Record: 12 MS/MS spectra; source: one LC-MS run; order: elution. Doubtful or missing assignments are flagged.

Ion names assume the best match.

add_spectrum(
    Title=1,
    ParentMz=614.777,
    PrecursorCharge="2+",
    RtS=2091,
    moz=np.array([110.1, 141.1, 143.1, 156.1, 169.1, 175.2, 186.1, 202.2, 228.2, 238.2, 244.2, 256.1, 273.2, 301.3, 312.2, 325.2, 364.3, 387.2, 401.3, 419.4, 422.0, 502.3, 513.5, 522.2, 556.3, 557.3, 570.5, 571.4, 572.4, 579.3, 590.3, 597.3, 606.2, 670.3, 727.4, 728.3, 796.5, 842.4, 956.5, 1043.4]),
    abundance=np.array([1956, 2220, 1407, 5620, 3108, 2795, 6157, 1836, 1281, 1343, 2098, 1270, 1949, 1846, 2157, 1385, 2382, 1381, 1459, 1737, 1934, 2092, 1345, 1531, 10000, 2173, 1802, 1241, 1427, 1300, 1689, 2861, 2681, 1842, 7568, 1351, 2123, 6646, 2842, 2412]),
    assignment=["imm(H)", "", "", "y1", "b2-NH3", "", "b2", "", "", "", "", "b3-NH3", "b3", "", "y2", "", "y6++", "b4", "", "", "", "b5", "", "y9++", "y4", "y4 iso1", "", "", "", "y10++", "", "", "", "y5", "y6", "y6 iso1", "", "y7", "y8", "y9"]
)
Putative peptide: ANSNN[+0.9840]GNPFRH
Probability correct: 99%
Also possible: none

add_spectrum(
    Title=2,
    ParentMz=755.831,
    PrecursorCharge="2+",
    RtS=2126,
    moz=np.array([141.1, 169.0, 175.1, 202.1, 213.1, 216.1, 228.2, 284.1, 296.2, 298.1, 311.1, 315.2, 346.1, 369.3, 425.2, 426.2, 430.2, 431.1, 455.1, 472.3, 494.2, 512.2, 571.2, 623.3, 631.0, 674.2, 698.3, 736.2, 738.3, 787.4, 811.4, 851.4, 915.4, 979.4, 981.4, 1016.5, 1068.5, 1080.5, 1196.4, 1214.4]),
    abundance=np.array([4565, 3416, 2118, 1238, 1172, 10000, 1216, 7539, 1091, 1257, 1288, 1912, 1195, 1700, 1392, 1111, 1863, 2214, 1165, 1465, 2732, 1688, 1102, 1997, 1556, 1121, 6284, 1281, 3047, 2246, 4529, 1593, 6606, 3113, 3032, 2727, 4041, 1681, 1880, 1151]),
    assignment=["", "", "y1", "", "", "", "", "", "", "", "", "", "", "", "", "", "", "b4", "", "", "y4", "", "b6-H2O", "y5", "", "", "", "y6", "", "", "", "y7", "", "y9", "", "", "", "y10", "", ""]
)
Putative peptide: [+42.0106]-AADMTGADIEAM[+15.9949]TR
Probability correct: 35%
Also possible: none

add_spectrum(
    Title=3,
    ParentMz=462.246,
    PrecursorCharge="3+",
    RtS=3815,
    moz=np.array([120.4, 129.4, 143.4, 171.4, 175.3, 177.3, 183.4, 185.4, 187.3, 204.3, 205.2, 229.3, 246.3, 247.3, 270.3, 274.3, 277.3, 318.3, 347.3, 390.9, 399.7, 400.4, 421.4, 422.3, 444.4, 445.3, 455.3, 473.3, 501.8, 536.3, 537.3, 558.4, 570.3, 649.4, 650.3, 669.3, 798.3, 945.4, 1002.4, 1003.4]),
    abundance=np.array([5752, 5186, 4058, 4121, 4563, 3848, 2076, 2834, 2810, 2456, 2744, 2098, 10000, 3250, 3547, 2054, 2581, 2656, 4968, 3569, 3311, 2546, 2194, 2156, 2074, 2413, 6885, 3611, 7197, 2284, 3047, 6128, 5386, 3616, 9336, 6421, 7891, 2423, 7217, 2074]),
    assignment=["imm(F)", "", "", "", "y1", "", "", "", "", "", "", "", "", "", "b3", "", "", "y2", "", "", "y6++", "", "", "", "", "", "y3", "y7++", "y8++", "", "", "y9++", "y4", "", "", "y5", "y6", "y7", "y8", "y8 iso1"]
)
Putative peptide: LGVLGFEVDHE[+14.0157]R
Probability correct: 90%
Also possible: none

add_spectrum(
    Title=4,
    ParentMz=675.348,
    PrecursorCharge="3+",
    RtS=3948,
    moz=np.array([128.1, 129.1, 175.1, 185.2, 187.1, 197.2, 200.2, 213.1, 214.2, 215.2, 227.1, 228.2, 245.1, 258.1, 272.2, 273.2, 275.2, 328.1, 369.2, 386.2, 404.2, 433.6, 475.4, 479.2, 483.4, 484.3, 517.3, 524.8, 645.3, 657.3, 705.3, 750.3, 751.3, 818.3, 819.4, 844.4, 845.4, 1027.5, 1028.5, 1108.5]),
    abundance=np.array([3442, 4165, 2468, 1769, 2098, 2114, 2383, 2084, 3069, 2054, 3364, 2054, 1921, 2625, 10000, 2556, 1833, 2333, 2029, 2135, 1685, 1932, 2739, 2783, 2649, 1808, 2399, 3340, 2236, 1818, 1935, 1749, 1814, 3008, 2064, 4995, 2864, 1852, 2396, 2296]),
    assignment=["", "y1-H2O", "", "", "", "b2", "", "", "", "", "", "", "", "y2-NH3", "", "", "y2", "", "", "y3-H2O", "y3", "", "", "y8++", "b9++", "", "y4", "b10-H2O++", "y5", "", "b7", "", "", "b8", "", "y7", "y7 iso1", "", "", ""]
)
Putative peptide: VPQHGDALM[+15.9949]TIAQQLEQK isolated at M+1
Probability correct: 99%
Also possible: none

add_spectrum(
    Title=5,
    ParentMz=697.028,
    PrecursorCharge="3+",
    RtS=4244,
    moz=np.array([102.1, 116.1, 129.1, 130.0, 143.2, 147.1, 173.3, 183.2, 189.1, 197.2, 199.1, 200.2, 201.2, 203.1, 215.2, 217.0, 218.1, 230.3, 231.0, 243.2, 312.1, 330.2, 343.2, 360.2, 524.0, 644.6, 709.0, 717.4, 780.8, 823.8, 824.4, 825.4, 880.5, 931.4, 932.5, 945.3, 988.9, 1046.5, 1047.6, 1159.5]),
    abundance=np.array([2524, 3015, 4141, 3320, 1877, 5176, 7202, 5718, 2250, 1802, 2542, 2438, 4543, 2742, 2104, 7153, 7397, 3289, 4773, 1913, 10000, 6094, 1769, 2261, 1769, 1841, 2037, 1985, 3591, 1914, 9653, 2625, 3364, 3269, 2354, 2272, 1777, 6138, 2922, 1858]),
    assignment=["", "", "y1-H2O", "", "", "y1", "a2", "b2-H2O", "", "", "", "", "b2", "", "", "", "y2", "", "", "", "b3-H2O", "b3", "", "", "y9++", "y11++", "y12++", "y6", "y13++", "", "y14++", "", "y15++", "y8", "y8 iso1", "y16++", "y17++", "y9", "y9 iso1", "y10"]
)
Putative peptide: ISELSE[+14.0157]EQIDTLRDEVAK
Probability correct: 70%
Also possible: ISELSEE[+14.0157]QIDTLRDEVAK [15%]

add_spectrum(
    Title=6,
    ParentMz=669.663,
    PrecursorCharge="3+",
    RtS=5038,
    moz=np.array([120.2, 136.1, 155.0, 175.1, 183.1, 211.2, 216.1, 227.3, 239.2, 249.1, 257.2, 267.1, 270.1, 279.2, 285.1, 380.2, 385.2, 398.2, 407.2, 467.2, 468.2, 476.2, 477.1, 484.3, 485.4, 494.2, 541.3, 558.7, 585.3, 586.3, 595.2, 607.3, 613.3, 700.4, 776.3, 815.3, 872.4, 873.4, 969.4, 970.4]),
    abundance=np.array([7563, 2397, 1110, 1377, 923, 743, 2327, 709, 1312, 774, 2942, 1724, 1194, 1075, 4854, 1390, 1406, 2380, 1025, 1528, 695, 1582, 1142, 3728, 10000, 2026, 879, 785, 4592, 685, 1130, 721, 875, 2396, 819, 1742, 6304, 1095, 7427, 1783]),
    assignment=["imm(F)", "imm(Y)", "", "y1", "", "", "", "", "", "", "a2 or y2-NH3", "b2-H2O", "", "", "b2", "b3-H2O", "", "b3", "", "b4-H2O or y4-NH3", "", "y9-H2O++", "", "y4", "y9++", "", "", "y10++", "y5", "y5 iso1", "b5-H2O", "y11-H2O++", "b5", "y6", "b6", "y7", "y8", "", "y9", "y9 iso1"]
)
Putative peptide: [+42.0106]-ELLSQYDFPGDDTPIVR
Probability correct: 80%
Also possible: none

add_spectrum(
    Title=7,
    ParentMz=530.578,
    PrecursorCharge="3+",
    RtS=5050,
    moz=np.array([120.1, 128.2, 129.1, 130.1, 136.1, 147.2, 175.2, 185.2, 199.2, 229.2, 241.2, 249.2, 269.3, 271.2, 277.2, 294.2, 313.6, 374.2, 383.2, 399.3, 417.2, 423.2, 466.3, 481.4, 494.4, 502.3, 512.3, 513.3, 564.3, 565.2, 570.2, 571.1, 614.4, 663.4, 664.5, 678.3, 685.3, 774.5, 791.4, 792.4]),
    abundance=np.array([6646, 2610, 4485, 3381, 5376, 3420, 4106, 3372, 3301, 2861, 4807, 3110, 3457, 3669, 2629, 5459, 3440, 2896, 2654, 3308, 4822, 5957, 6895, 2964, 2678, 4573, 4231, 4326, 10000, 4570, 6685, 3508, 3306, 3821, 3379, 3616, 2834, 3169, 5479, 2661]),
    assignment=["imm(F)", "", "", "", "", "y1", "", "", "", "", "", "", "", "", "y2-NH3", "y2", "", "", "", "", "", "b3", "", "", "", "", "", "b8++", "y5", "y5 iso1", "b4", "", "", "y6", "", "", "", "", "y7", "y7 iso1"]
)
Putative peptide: C[+57.0215]DFM[+15.9949]LDQVGNVFK isolated at M+1
Probability correct: 99%
Also possible: none

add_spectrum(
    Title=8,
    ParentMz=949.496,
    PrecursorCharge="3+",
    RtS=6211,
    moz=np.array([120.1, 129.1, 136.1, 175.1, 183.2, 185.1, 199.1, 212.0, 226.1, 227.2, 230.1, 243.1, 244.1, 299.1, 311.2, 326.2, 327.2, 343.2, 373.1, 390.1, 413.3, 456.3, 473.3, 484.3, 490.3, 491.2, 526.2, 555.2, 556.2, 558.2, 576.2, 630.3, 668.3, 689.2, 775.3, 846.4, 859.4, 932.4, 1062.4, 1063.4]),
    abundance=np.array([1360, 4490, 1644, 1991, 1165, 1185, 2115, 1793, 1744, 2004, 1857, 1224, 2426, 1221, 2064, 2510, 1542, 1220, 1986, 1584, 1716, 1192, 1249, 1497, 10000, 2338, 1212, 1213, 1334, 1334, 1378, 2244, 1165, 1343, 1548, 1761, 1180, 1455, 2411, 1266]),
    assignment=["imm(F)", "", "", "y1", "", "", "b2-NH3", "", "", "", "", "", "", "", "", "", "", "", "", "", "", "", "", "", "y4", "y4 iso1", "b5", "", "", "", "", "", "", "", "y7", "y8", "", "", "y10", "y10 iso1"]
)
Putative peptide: KSPNVVC[+57.0215]SLETVDKLITDAGIDPAFR isolated at M+1
Probability correct: 65%
Also possible: KSPN[+0.9840]VVC[+57.0215]SLETVDKLITDAGIDPAFR [20%]

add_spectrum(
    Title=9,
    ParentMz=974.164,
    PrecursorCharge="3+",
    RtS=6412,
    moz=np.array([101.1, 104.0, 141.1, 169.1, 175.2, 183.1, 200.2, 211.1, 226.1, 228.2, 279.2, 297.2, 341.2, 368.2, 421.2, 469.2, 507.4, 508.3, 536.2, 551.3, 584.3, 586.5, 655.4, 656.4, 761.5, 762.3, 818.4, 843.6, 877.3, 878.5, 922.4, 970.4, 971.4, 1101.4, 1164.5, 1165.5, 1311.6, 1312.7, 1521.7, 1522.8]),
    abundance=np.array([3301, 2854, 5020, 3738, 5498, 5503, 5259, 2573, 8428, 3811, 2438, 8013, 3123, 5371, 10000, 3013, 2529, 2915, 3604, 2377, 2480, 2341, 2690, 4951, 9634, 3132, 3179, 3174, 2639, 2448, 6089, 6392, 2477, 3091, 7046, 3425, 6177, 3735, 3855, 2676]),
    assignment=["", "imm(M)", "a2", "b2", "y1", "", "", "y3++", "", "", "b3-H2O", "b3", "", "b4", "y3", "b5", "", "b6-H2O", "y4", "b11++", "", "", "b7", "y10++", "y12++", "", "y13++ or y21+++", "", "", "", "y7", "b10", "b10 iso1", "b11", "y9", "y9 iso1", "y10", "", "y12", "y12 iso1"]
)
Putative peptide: APQATGESLDMAINPIFGK[+57.0215]C[+57.0215]LLDFVR
Probability correct: 75%
Also possible: none

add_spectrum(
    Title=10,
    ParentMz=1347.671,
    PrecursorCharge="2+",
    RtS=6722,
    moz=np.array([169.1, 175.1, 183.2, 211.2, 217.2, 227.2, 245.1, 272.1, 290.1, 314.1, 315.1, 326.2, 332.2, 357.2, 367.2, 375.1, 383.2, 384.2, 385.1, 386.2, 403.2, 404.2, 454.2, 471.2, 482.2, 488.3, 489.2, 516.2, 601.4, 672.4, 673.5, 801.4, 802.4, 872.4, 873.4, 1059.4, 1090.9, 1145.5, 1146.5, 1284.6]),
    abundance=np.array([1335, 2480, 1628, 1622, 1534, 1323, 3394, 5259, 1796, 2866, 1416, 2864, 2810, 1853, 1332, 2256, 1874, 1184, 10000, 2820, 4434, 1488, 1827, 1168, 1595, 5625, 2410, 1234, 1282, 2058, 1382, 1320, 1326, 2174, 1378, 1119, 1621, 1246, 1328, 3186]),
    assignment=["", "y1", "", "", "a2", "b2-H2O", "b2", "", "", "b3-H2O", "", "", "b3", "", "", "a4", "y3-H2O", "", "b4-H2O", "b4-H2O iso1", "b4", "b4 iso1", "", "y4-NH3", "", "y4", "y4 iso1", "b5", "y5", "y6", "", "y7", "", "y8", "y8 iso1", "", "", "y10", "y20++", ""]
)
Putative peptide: LMSAIPLN[+0.9840]GVC[+57.0215]DNYSWAEAISLLR
Probability correct: 75%
Also possible: LMSAIPLNGVC[+57.0215]DN[+0.9840]YSWAEAISLLR [10%]

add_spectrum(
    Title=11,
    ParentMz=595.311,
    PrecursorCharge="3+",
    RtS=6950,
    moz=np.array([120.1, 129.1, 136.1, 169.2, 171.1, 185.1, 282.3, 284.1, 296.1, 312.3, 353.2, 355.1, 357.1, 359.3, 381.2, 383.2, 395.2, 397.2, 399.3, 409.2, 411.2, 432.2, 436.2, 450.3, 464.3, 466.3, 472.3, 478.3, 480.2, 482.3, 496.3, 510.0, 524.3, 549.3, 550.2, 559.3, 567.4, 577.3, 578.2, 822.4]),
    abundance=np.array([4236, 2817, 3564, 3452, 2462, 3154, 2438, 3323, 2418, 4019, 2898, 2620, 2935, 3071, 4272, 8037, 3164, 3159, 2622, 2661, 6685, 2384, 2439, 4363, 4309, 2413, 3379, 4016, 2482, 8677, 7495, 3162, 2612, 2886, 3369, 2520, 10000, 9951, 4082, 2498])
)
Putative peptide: none found

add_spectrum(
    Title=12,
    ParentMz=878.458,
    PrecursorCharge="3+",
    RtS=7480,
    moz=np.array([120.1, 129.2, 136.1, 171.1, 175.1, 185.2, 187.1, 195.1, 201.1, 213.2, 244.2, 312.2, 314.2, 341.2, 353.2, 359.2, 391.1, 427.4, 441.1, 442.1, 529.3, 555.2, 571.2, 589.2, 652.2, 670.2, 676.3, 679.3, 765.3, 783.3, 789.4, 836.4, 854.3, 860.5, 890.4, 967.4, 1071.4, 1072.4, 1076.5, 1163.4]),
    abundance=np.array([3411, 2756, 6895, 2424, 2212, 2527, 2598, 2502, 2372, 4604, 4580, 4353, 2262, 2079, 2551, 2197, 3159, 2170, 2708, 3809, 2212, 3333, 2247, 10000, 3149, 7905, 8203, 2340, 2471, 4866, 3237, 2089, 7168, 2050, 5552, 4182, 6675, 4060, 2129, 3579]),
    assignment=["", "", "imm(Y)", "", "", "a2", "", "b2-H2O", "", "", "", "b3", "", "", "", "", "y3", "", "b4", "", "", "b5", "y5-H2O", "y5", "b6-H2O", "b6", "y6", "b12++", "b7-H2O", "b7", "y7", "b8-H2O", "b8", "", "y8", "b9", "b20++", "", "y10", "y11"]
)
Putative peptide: [+42.0106]-LGVENDIALLNYLSSVTLSPTDKE
Probability correct: 90%
Also possible: none

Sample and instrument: Sample: Salmonella phage SPN3US. Experimental condition: material: cells; medium: M9CA medium with glucose. Cleavage enzyme: trypsin. Acquired on Orbitrap Fusion Lumos. Low-resolution MS/MS; allow 0.5 m/z on fragment masses.